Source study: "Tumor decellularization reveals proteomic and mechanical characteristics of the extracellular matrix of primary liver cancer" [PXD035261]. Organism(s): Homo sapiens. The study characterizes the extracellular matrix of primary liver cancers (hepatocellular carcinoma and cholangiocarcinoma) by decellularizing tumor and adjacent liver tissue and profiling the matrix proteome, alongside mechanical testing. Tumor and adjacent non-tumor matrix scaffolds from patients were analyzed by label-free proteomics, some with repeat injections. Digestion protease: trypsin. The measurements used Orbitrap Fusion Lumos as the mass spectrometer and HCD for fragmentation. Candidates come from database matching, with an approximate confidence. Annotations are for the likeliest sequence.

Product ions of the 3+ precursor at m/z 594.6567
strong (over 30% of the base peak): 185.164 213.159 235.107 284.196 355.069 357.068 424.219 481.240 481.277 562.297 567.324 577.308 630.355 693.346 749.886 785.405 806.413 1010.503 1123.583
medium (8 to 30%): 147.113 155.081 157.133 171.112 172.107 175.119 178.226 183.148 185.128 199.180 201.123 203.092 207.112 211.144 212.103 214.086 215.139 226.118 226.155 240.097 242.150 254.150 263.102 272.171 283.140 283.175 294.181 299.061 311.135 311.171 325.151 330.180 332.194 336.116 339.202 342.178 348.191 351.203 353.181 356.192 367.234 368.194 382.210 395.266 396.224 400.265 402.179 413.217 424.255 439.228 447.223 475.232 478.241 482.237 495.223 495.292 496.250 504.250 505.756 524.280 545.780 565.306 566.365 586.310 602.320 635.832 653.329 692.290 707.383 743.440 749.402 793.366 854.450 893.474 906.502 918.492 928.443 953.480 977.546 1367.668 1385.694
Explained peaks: y1 +R = 175.119 | y2 +P = 272.171 | y3 +K = 400.265 | y5 +SD = 602.320 | y7 +GF = 806.413 | y8 +F = 953.480 | y9 +G = 1010.503 | y9^2 = 505.756 | y10 +L = 1123.583 | y10^2 = 562.297 | y11^2 +F = 635.832 | y12 +D = 1385.694 | y12^2 = 693.346 | y13^2 +L = 749.886 | y14^2 +A = 785.405 | b2 +VI = 213.159 | b3 +A = 284.196 | y12-H2O = 1367.668 | a2 = 185.164 | ALDF internal = 447.223
Proposed sequence: VIALDFLGFGFSDKPR, 99%
Mods: none; Elemental formula: C85H128N20O22; Calculated monoisotopic mass: 1780.9512 Da; Error: -1.6 ppm; Matched intensity: 34%; Backbone bonds with an ion: 12 of 15; Source protein: Mesoderm-specific transcript homolog protein (MEST, Q5EB52); Protein positions: 99-114; Organism: Homo sapiens; Precursor neutral mass: 1780.948 Da; Residues the ladder does not order: V1-I2, G10-F11, S12-D13